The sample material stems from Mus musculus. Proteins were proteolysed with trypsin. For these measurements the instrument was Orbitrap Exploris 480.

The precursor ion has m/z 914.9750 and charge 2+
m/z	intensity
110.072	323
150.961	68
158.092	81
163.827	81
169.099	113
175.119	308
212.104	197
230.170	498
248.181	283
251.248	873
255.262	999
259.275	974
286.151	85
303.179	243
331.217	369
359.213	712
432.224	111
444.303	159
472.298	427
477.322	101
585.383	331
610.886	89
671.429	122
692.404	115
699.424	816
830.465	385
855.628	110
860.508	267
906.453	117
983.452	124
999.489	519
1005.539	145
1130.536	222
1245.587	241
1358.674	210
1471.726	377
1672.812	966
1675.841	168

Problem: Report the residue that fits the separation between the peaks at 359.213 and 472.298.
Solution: A difference of 113.085 is observed; it matches leucine or isoleucine (L/I), residue mass 113.084.

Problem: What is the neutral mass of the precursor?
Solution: A neutral mass of 1827.935 Da follows from (m/z − 1.00728) × 2.

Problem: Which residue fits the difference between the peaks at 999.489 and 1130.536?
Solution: The distance between the peaks is 131.047, which fits the residue mass of methionine (M), 131.040.

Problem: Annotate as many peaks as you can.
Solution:
m/z 175.119: y1 +R
m/z 303.179: y2 +Q
m/z 432.224: y3 +E
m/z 999.489: y8
m/z 1130.536: y9 +M
m/z 359.213: b1 +(+229.16)-E
m/z 472.298: b2 +I
m/z 585.383: b3 +L
m/z 699.424: b4 +N
m/z 830.465: b5 +M
m/z 158.092: y1-NH3
m/z 286.151: y2-NH3
m/z 331.217: a1
m/z 444.303: a2
m/z 671.429: a4
m/z 906.453: precursor-NH3++
m/z 230.170: whole tag

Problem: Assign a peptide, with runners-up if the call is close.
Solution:
1. (+229.16)-EILNMPNLNEEQR (firm)

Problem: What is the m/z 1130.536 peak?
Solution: At m/z 1130.536: y9, corresponding to the last 9 residues (MPNLNEEQR), charge 1+.

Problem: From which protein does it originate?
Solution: Immunoglobulin G-binding protein A (spa, P38507, Staphylococcus aureus), residues 110 to 122.

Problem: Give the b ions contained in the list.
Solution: b1, b2, b3, b4 and b5.

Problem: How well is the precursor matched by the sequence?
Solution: The calculated m/z comes out at 914.9749, for an error of +0.1 ppm.